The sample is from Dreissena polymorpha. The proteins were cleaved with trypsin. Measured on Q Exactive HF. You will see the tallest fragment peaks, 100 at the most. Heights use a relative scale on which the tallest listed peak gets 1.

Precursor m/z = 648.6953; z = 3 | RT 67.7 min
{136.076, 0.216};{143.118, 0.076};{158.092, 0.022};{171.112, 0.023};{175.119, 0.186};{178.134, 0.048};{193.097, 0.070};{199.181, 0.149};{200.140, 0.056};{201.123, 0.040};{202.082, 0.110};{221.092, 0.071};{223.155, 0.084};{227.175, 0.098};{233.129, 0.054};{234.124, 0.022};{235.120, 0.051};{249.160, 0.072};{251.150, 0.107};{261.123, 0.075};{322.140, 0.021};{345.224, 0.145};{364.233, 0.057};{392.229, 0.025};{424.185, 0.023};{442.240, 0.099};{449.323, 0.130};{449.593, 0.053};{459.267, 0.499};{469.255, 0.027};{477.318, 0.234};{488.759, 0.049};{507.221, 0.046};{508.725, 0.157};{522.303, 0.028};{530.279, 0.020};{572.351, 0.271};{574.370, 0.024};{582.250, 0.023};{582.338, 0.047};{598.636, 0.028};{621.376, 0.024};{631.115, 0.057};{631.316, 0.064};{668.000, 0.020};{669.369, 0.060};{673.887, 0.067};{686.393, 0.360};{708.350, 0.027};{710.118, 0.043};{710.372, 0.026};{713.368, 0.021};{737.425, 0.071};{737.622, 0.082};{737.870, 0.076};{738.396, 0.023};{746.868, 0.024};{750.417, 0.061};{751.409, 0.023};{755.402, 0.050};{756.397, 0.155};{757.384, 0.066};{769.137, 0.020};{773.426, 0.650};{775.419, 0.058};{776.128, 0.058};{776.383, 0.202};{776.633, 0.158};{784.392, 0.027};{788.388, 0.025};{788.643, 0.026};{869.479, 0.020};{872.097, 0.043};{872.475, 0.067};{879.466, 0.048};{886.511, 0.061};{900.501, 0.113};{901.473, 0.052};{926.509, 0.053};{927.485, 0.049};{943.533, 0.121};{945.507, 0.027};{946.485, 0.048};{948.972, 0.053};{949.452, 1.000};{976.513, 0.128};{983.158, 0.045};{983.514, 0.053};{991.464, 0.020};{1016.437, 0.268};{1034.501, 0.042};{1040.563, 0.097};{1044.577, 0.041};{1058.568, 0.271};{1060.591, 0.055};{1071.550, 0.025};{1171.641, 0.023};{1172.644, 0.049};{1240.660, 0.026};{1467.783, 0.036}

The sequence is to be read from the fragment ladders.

The uncharged mass of the precursor at m/z 648.6953 (3+) is 1943.064 Da.

y ladder, read from the C-terminal end, beginning with water plus a proton (19.018):
y1 175.119: +156.101 = R
y3 345.224: +170.105 = possibly A + V, or G + L/I (order not shown)
y4 459.267: +114.043 = N
y5 572.351: +113.084 = L/I
y6 686.393: +114.042 = N
y7 773.426: +87.033 = S
y8 886.511: +113.085 = L/I
y9 943.533: +57.022 = G
y10 1044.577: +101.044 = T
How far from the last y ion to MH+? 899.49 = unidentified residues

Here is the b series, read from the N-terminus and starting from a proton (1.007):
b2 227.175: +226.168 = a gap consistent with L/I + L/I
b4 477.318: +250.143 = possibly H + L/I (order not shown)
b5 574.370: +97.052 = P
b7 900.501: +326.131 = a gap consistent with Y + Y
b9 1058.568: +158.067 = possibly A + S, or G + T (order not shown)
b10 1171.641: +113.073 = L/I

Reading, N- to C-terminus: [226.168][250.143]P[326.131]TGLSNLN[170.105]R (unresolved stretches are given as masses). L = Leu or Ile.

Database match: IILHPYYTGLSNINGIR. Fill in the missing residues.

226.168 Da is II, whose residues add up to 226.168.
250.143 Da is LH, whose residues add up to 250.143.
326.131 Da is YY, whose residues add up to 326.127.
170.105 Da is GI, whose residues add up to 170.106.
The peptide's calculated mass is 1943.063 Da.

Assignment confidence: almost certain
Assignments: 773.426 y7, 459.267 y4, 686.393 y6, 1058.568 b9, 572.351 y5, 477.318 b4, 136.076 imm(Y), 175.119 y1, 756.397 y7-17, 199.181 a2, 345.224 y3, 449.323 a4, 943.533 y9, 900.501 b7, 202.082 internal SN, 251.150 internal LH, 442.240 y4-17, 227.175 b2, 1040.563 b9-18, 223.155 internal LH-28, 143.118 internal GL-28, 261.123 internal PY, 886.511 y8, 669.369 y6-17, 364.233 internal ILH, 233.129 internal PY-28, 926.509 y9-17, 235.120 internal HP, 1044.577 y10, 201.123 internal LS, 1240.660 b11-18, 574.370 b5, 1171.641 b10, 171.112 internal GL, 424.185 internal PYY, 158.092 y1-17, 322.140 internal YTG, 869.479 y8-17